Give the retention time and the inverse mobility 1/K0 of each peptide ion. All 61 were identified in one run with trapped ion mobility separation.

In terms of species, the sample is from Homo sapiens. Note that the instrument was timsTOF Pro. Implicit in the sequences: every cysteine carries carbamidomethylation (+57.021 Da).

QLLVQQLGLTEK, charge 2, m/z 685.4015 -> 1/K0 0.988, RT 64.7 min
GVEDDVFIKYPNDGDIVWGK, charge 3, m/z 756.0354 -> 1/K0 0.898, RT 76.6 min
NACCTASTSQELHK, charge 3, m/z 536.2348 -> 1/K0 0.830, RT 17.5 min
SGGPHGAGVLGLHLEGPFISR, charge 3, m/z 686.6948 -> 1/K0 0.980, RT 66.9 min
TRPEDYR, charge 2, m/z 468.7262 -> 1/K0 0.793, RT 5.0 min
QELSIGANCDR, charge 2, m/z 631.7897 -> 1/K0 0.915, RT 32.2 min
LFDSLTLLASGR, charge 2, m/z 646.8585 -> 1/K0 0.954, RT 80.9 min
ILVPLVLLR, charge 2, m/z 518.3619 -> 1/K0 0.860, RT 90.8 min
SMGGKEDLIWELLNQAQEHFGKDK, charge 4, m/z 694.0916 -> 1/K0 0.892, RT 90.1 min
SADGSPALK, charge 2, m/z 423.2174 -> 1/K0 0.768, RT 14.3 min
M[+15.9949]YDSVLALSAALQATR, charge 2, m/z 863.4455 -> 1/K0 1.109, RT 81.5 min
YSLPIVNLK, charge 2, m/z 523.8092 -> 1/K0 0.820, RT 66.6 min
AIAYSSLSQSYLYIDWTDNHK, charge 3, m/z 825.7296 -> 1/K0 1.049, RT 78.6 min
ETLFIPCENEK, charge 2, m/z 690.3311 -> 1/K0 0.982, RT 51.6 min
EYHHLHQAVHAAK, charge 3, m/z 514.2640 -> 1/K0 0.796, RT 1.7 min
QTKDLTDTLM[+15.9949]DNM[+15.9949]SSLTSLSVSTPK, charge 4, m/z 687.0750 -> 1/K0 0.926, RT 81.2 min
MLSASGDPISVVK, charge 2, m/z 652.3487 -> 1/K0 0.955, RT 53.6 min
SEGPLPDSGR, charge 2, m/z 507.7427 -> 1/K0 0.812, RT 25.6 min
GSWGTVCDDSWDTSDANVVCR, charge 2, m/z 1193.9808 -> 1/K0 1.239, RT 63.5 min
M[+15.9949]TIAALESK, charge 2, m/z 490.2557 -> 1/K0 0.835, RT 31.5 min
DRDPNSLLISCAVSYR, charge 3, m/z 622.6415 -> 1/K0 0.912, RT 60.3 min
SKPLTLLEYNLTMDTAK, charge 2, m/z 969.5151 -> 1/K0 1.173, RT 70.2 min
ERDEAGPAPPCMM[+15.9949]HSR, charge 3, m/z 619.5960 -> 1/K0 0.816, RT 20.7 min
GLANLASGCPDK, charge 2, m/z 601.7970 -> 1/K0 0.910, RT 36.5 min
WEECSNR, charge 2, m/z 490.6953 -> 1/K0 0.820, RT 13.8 min
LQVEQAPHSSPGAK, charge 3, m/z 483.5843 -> 1/K0 0.849, RT 23.0 min
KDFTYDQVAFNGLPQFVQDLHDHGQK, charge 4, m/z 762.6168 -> 1/K0 0.977, RT 76.5 min
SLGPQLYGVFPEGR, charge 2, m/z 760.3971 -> 1/K0 1.031, RT 70.4 min
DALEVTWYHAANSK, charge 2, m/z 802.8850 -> 1/K0 1.051, RT 52.7 min
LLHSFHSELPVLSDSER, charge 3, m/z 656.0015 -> 1/K0 0.875, RT 54.3 min
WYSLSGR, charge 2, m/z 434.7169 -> 1/K0 0.814, RT 39.5 min
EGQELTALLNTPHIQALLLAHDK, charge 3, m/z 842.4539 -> 1/K0 1.097, RT 85.2 min
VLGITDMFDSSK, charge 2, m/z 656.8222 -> 1/K0 0.998, RT 73.1 min
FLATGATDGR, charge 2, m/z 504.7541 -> 1/K0 0.865, RT 28.9 min
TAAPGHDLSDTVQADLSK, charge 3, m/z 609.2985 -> 1/K0 0.844, RT 47.2 min
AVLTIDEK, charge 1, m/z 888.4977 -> 1/K0 1.192, RT 35.3 min
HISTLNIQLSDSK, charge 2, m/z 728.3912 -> 1/K0 1.015, RT 44.3 min
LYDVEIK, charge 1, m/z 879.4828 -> 1/K0 1.113, RT 43.0 min
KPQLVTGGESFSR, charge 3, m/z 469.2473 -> 1/K0 0.770, RT 32.1 min
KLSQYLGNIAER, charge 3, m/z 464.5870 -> 1/K0 0.773, RT 43.3 min
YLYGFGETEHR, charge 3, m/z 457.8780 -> 1/K0 0.792, RT 41.0 min
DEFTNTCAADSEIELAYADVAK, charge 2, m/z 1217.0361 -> 1/K0 1.314, RT 81.9 min
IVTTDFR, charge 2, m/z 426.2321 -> 1/K0 0.795, RT 33.0 min
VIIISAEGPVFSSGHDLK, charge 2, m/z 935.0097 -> 1/K0 1.202, RT 64.9 min
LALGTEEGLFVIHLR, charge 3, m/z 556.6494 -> 1/K0 0.876, RT 81.9 min
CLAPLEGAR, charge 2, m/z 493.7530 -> 1/K0 0.837, RT 36.1 min
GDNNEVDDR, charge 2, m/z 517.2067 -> 1/K0 0.825, RT 0.5 min
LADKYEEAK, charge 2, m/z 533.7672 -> 1/K0 0.885, RT 14.9 min
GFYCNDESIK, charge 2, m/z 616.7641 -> 1/K0 0.917, RT 35.4 min
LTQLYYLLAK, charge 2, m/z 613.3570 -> 1/K0 0.925, RT 72.5 min
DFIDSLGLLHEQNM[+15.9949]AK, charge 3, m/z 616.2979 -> 1/K0 0.852, RT 74.6 min
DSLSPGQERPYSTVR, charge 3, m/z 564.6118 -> 1/K0 0.835, RT 33.3 min
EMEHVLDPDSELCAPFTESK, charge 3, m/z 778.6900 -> 1/K0 1.023, RT 69.7 min
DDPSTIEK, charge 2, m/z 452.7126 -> 1/K0 0.792, RT 18.7 min
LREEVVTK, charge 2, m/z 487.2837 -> 1/K0 0.844, RT 17.2 min
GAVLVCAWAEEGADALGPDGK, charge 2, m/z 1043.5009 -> 1/K0 1.192, RT 77.8 min
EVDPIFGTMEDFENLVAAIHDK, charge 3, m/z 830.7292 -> 1/K0 1.026, RT 108.7 min
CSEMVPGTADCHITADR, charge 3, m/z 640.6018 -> 1/K0 0.892, RT 38.0 min
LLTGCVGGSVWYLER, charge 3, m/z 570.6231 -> 1/K0 0.870, RT 30.6 min
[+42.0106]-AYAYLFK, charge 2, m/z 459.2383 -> 1/K0 0.815, RT 81.1 min
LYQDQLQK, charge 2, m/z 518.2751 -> 1/K0 0.861, RT 26.5 min